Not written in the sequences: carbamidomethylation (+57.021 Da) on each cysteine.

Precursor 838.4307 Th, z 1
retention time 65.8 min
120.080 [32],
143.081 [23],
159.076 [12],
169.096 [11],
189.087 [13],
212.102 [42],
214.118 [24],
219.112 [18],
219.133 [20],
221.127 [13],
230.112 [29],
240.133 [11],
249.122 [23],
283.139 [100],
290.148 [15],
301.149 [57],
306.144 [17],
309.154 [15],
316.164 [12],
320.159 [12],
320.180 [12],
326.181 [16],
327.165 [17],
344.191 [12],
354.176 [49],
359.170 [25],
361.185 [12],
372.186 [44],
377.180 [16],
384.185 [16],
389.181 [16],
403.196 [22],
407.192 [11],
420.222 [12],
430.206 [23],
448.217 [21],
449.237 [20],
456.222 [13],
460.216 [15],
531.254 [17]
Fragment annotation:
y3 +LST: 320.180
b2 +AS: 159.076
b3 +A: 230.112
b4 +A: 301.149
b5 +A: 372.186
y2-H2O: 189.087
y4-H2O: 449.237
b4-H2O: 283.139
b5-H2O: 354.176
a5: 344.191
internal-AA: 143.081
internal-AAA: 214.118
internal-AF: 219.112
internal-AAF: 290.148
internal-AAAF: 361.185
imm. F: 120.080
Putative peptide: ASAAAFLST, tentative, 60%; or AAASAFTSL, speculative, 30%
More than one sequence is compatible with the scan.
Neutral mass: 837.423 Da

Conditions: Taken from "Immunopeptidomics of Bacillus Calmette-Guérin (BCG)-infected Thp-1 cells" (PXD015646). Recorded for this sample: organism: Homo sapiens infected with Mycobacterium bovis BCG; strain: THP-1; material: macrophage-like cells (PMA-differentiated); treatment: infection with BCG-GFP; extract: HLA class I-bound peptides (W6/32 immunoprecipitation); fraction: pooled odd HPLC fractions. Sample preparation did not include digestion with a protease. Analysis was carried out on Orbitrap Fusion Lumos.